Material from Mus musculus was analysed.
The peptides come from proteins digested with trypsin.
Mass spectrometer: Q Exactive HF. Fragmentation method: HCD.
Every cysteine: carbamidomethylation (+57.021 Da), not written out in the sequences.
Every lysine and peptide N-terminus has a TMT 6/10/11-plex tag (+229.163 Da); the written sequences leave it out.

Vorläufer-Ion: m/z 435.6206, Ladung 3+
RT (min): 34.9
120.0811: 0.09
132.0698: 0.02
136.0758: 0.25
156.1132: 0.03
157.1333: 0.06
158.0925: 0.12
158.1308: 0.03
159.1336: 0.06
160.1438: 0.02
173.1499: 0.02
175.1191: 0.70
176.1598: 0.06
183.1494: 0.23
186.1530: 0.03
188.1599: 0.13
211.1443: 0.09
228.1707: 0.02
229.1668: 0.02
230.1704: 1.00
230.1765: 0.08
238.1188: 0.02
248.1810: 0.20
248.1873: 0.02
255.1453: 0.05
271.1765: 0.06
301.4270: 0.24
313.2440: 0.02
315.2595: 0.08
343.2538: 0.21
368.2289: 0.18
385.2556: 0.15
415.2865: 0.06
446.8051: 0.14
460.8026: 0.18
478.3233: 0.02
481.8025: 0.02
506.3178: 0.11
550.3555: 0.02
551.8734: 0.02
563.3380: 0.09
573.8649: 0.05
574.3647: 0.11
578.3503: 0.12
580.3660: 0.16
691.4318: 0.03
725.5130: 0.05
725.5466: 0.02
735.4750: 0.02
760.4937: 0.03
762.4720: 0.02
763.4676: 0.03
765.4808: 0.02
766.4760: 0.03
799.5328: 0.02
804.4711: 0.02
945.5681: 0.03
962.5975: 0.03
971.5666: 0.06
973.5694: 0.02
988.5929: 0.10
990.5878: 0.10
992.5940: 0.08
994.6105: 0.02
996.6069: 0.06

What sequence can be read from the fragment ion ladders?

For precursor m/z 435.6206 and charge 3+: neutral mass 1303.840 Da.

Series: y; read from: C-terminus; start: water plus a proton (19.018):
y1 175.1191: +156.1013 = R
y3 385.2556: +210.1365 = maybe L/I + P; order not shown
y5 799.5328: +414.2772 = maybe G + K(+229.16); order not shown
y6 962.5975: +163.0647 = Y
Last y -> MH+ (whole peptide): 342.25 = L/I with the terminal +229.16

From the N-terminus, the b series, with one proton (1.007) as its origin:
b1 343.2538: +342.2465 = L/I with the terminal +229.16
b2 506.3178: +163.0640 = Y
b3 563.3380: +57.0202 = G

Joining the ladders at b 563.3380 and y 385.2556: 357.26 = K(+229.16)

Sequence with mass gaps: LYGK<210.1365>R. L = Leu or Ile.

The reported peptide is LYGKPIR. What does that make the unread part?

210.1365: PI, 210.137 by calculation
Whole peptide: calculated 1303.838 Da, measured 1303.840.

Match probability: 99%
Annotated peaks: {"136.0758": "imm. Y", "158.0925": "y1-NH3", "175.1191": "y1", "230.1704": "tag ion", "271.1765": "y2-NH3", "315.2595": "a1", "343.2538": "b1", "368.2289": "y3-NH3", "385.2556": "y3", "460.8026": "b4^2", "478.3233": "a2", "481.8025": "y6^2", "506.3178": "b2", "563.3380": "b3", "578.3503": "int(YGK)", "799.5328": "y5", "945.5681": "y6-NH3", "962.5975": "y6"}